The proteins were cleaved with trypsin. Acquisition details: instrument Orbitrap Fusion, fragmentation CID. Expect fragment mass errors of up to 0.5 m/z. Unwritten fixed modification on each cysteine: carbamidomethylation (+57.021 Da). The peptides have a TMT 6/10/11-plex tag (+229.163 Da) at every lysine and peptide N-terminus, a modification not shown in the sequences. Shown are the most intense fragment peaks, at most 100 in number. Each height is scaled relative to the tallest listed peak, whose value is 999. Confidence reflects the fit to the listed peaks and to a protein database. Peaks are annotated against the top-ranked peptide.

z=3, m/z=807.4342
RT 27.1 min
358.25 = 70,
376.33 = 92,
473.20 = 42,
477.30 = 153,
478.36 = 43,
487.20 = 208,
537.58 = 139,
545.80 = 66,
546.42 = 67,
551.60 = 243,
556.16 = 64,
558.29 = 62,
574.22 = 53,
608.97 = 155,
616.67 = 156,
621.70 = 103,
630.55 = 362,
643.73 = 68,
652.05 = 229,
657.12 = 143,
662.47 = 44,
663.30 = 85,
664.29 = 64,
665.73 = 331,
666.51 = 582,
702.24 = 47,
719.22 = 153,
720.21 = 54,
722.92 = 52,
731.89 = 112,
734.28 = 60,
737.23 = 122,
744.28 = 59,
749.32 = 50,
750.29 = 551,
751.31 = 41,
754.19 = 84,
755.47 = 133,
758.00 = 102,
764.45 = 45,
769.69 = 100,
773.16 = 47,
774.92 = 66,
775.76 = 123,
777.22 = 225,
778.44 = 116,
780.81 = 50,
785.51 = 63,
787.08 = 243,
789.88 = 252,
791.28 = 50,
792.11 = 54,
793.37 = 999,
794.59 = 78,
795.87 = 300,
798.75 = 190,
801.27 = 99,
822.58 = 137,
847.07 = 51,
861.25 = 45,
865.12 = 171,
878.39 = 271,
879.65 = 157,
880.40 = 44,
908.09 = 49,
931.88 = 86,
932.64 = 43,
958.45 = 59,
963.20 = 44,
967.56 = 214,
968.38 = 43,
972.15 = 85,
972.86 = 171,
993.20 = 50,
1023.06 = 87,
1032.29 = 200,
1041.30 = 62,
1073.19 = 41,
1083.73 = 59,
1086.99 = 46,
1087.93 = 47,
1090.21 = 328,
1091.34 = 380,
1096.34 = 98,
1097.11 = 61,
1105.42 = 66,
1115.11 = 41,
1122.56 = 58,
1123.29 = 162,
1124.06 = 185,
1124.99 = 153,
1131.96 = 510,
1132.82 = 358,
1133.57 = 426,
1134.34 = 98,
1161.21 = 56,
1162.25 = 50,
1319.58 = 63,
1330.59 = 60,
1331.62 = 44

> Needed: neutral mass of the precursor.
The m/z less the proton mass (1.00728), all multiplied by 3, is 2419.281 Da.

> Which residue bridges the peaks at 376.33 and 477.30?
Taking the difference yields 100.97, in agreement with threonine (T), residue mass 101.05.

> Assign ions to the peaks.
376.33 -> y1 +K; 477.30 -> y2 +T; 663.30 -> y4 +GE; 777.22 -> y5 +N; 1090.21 -> y8 +PSE; 545.80 -> y8^2; 1319.58 -> y11 +GTA; 931.88 -> y14^2 +GKE; 967.56 -> y15^2 +A; 1032.29 -> y16^2 +E; 487.20 -> b2 +QE; 558.29 -> b3 +A; 630.55 -> b8^2; 1330.59 -> b9 +A; 665.73 -> b9^2; 758.00 -> b11^2 +PS; 822.58 -> b12^2 +E; 879.65 -> b13^2 +N; 908.09 -> b14^2 +G; 972.86 -> b15^2 +E; 1023.06 -> b16^2 or y16-H2O^2; 478.36 -> y2 iso1; 1331.62 -> b9 iso1

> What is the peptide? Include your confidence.
#1 QEAGKEGTAPSENGETK | 0.99

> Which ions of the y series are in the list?
y1, y2, y4, y5, y8, y11, y14, y15 and y16.

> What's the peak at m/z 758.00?
The peak at m/z 758.00 is the ion b11^2, which here means the first 11 residues (QEAGKEGTAPS), charge 2+.

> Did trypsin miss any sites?
Missed cleavage count: 1; located after K5.